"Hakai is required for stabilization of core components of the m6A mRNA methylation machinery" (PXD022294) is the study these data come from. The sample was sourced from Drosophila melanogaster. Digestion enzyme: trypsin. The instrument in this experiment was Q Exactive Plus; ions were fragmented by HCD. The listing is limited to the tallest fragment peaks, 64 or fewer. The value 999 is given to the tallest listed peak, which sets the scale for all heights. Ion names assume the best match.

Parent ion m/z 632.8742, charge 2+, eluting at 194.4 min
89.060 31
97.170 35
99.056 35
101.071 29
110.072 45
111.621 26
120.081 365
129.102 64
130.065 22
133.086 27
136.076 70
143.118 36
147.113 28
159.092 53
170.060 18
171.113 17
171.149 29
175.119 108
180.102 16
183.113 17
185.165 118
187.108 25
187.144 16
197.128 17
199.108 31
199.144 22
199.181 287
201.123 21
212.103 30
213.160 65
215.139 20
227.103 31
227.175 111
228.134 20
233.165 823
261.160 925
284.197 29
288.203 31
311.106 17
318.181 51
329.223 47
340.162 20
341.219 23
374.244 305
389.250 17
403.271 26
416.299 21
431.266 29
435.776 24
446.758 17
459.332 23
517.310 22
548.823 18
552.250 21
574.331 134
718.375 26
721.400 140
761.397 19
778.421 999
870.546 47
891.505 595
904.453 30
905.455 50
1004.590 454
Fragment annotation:
* 175.12 = y1+
* 288.20 = y2+
* 389.25 = y3+
* 517.31 = y4+
* 574.33 = y5+
* 721.40 = y6+
* 778.42 = y7+
* 891.51 = y8+
* 1004.59 = y9+
* 261.16 = b2+
* 374.24 = b3+
* 761.40 = y7-NH3+
* 233.17 = a2+
* 143.12 = internal-IG-CO
* 171.11 = internal-IG
* 187.14 = internal-TL-CO
* 197.13 = internal-TL-H2O
* 199.18 = internal-II-CO
* 215.14 = internal-TL
* 227.18 = internal-II
* 284.20 = internal-IIG
* 318.18 = internal-IGF
* 431.27 = internal-IIGF
* 101.07 = Q immonium
* 120.08 = F immonium
Top candidate: FIIIGFGQTLR
How sure: firm
Monoisotopic mass: 1263.7339 Da; Mass error: -0.1 ppm; Bonds covered: 9 of 10; Neutral mass: 1263.734 Da; Residues whose order the peaks leave open: F1-I2